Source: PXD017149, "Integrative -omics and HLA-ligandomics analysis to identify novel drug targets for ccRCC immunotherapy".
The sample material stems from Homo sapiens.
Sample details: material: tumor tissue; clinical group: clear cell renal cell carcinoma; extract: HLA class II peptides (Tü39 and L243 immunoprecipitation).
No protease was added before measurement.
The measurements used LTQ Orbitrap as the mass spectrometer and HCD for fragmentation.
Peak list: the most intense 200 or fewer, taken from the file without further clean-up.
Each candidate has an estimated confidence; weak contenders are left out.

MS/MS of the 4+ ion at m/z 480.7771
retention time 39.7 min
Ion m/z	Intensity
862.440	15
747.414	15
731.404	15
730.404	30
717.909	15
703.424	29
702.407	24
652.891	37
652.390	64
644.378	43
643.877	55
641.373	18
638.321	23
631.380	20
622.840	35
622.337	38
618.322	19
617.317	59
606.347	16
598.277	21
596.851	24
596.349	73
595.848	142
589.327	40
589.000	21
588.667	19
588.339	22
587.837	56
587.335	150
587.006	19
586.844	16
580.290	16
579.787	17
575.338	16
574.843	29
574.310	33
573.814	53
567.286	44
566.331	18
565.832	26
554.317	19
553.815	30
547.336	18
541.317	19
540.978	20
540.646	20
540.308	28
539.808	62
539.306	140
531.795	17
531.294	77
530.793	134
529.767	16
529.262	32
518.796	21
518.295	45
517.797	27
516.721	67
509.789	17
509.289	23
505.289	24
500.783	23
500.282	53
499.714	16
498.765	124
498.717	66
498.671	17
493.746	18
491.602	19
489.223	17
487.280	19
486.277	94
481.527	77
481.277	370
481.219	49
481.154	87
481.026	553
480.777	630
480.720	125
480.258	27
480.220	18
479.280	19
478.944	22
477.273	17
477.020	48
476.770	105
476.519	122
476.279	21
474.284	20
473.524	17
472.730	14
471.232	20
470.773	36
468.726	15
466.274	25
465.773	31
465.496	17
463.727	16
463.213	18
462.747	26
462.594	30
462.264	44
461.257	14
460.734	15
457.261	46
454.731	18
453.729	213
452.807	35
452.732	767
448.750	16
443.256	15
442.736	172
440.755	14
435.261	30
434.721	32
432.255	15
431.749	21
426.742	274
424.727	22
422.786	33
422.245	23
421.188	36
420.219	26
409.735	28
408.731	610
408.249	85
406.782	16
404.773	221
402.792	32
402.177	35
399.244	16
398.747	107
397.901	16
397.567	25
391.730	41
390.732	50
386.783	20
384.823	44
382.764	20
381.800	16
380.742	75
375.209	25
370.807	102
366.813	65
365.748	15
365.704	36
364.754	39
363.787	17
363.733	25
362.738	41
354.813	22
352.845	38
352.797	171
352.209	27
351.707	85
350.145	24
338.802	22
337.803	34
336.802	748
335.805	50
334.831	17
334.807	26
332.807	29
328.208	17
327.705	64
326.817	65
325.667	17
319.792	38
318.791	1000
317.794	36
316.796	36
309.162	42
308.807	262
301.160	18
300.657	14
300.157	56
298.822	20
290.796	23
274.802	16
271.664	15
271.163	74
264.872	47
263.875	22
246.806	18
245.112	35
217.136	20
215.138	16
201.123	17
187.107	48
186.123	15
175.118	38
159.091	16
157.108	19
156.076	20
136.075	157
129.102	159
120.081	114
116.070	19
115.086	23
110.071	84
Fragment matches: 175.118 y1, 474.284 y3, 465.773 y7²⁺, 595.848 y9²⁺, 397.567 y9³⁺, 652.390 y10²⁺, 435.261 y10³⁺, 717.909 y11²⁺, 478.944 y11³⁺, 486.277 b5, 617.317 b6, 309.162 b6²⁺, 730.404 b7, 365.704 b7²⁺, 422.245 b8²⁺, 157.108 y1-H2O, 586.844 y9-H2O²⁺, 587.335 y9-NH3²⁺, 643.877 y10-NH3²⁺, 300.157 b6-H2O²⁺, 702.407 a7, 476.519 p-NH3⁴⁺, 480.777 p⁴⁺, 120.081 imm(F), 159.091 imm(W), 300.657 b6-H2O²⁺+i, 397.901 y9³⁺+i, 466.274 y7²⁺+i, 476.770 p-NH3⁴⁺+i, 477.020 p-NH3⁴⁺+2i, 477.273 p-NH3⁴⁺+3i, 479.280 y11³⁺+i, 481.026 p⁴⁺+i, 481.277 p⁴⁺+2i, 481.527 p⁴⁺+3i, 487.280 b5+i, 587.837 y9-NH3²⁺+i, 588.339 y9-NH3²⁺+2i, 596.349 y9²⁺+i, 596.851 y9²⁺+2i, 618.322 b6+i, 644.378 y10-NH3²⁺+i, 652.891 y10²⁺+i, 731.404 b7+i
Proposed sequence: SGRGKMLLFSGRRLWR (prob. 90%)
Theoretical neutral mass: 1919.0788 Da
Explained intensity: 26%
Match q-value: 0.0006
Protein: Matrix metalloproteinase-9 (MMP9, P14780)
Protein positions: 619-634
Organism: Homo sapiens
Further peaks fit a co-eluting peptide: EIFKQASAFSRAS (3+, m/z 481.25): 420.219 y4, 518.295 b4, 567.286 y5, 638.321 y6